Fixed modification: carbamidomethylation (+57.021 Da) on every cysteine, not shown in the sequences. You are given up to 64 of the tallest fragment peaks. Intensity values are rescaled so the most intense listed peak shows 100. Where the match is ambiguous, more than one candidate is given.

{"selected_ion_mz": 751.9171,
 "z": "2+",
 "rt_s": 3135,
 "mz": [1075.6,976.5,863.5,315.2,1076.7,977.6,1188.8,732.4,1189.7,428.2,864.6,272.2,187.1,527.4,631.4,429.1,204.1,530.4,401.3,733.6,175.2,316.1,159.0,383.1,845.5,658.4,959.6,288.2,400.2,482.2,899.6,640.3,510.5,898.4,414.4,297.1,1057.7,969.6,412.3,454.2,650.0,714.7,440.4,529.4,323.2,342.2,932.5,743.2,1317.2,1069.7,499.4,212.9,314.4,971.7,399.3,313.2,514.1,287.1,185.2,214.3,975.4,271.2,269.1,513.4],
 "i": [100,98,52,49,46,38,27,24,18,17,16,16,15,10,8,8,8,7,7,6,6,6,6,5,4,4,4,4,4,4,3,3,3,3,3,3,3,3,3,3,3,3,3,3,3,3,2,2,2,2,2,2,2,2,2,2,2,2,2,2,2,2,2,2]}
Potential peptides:
1. DAQIVIMTTEILR	99%
Modifications: none
Matched intensity: 83%
Cleavages seen: 11 of 12
Observed mass: 1501.820 Da
Assigned peaks: a2 = 159.0; y1 = 175.2; b2 = 187.1; y2-NH3 = 271.2; a3 = 287.1; y2 = 288.2; b3-H2O = 297.1; b3 = 315.2; a4 = 400.2; y3 = 401.3; b4 = 428.2; y4-NH3 = 513.4; b5 = 527.4; y4 = 530.4; y5 = 631.4; b6 = 640.3; y6 = 732.4; y6 isotope = 733.6; y7-H2O = 845.5; y7 = 863.5; y7 isotope = 864.6; y8-NH3 = 959.6; y8 = 976.5; y8 isotope = 977.6; y9-H2O = 1057.7; y9 = 1075.6; y9 isotope = 1076.7; y10 = 1188.8; y10 isotope = 1189.7

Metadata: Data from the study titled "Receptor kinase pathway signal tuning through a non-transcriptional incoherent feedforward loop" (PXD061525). The sample was obtained from Arabidopsis thaliana. Anti-GFP immunoprecipitation of MAKR5-GFP, SDS-PAGE, in-gel trypsin digestion (5 lane slices for shotgun, or MAKR5 band for phospho analysis); nano-LC C18 on an Orbitrap Fusion, DDA top speed, HCD, ion-trap MS2. Enzymatic digestion was performed using trypsin. MS/MS acquired on Orbitrap Fusion. Fragment tolerance: 0.5 m/z.